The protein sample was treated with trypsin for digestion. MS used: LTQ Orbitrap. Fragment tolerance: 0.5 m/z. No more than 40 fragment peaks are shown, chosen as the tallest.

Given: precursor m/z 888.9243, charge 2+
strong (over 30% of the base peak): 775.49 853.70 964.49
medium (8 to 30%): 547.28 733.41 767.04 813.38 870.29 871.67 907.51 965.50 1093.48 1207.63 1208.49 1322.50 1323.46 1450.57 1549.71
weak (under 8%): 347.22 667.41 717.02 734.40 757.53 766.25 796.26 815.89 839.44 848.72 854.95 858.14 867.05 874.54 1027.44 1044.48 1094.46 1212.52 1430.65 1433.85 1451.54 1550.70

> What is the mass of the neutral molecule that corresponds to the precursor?
1775.834 Da = 2 × (m/z − 1.00728).

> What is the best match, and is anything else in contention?
VQVQDNEGC(pam)SVEATVK
Assignment confidence: strong, 90%

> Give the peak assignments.
347.22 -> y3+ | 547.28 -> y5+ | 733.41 -> y7+ | 907.51 -> y8+ | 964.49 -> y9+ | 1093.48 -> y10+ | 1207.63 -> y11+ | 1322.50 -> y12+ | 1450.57 -> y13+ | 1549.71 -> y14+ | 775.49 -> y14++ | 839.44 -> y15++ | 813.38 -> b7+ | 870.29 -> b8+ | 1044.48 -> b9+ | 1430.65 -> b13+ | 717.02 -> y13-H2O++ | 667.41 -> b6-NH3+ | 796.26 -> b7-NH3+ | 1027.44 -> b9-NH3+ | 1212.52 -> b11-H2O+ | 734.40 -> y7+ iso1 | 965.50 -> y9+ iso1 | 1094.46 -> y10+ iso1 | 1208.49 -> y11+ iso1 | 1323.46 -> y12+ iso1 | 1451.54 -> y13+ iso1 | 1550.70 -> y14+ iso1

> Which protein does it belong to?
Filamin-A (Flna, Q8BTM8), residues 709 to 724.